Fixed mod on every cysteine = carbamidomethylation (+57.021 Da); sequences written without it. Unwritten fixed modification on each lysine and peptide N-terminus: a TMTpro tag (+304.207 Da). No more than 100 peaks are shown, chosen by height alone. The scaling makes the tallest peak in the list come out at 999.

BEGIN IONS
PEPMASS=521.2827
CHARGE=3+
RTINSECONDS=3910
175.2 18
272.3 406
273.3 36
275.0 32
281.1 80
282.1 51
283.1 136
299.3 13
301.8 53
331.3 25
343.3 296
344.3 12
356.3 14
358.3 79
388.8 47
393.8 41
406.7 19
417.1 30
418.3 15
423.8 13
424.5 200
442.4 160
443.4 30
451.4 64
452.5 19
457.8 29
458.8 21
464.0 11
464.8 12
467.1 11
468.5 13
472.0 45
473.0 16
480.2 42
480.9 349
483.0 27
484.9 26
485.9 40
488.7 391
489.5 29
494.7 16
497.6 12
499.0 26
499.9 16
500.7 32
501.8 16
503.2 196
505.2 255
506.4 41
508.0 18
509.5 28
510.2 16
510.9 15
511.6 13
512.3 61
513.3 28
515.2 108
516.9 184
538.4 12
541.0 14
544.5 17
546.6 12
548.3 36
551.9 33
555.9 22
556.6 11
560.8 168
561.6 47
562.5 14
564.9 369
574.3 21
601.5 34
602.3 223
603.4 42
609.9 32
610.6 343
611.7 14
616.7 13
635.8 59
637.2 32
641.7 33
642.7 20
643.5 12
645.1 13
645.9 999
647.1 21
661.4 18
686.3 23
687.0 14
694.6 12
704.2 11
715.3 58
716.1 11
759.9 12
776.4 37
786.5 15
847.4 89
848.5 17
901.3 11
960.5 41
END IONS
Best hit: GADIDALCVAPR
Confidence: high
Error: +0.5 ppm | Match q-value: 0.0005 | Precursor neutral mass: 1560.826 Da | Order taken from the database: G1-A2, P11-R12
Fragment ions: 272.3 (y2), 343.3 (y3), 358.3 (y6^2), 393.8 (y7^2), 424.5 (b6^2), 442.4 (y4), 443.4 (y4 M+1), 451.4 (y8^2), 480.9 (b7^2), 548.3 (b3), 560.8 (b8^2), 564.9 (y10^2), 602.3 (y5), 603.4 (y5 M+1), 610.6 (b9^2), 645.9 (b10^2), 715.3 (y6), 716.1 (y6 M+1), 776.4 (b5), 847.4 (b6), 848.5 (b6 M+1), 960.5 (b7)

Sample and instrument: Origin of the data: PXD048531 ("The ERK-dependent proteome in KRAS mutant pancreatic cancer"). Source species: Homo sapiens. Sample details: material: cultured cells; health: pancreatic ductal adenocarcinoma (KRAS mutant); extract: total peptides (global proteome); multiplexed conditions: SCH772984 1 uM vs vehicle (DMSO), 1 h and 24 h; fraction: 15. Enzyme used for proteolysis: trypsin. Instrument and fragmentation method: Orbitrap Fusion Lumos, CID. The fragment scans are low resolution (about ±0.5 m/z).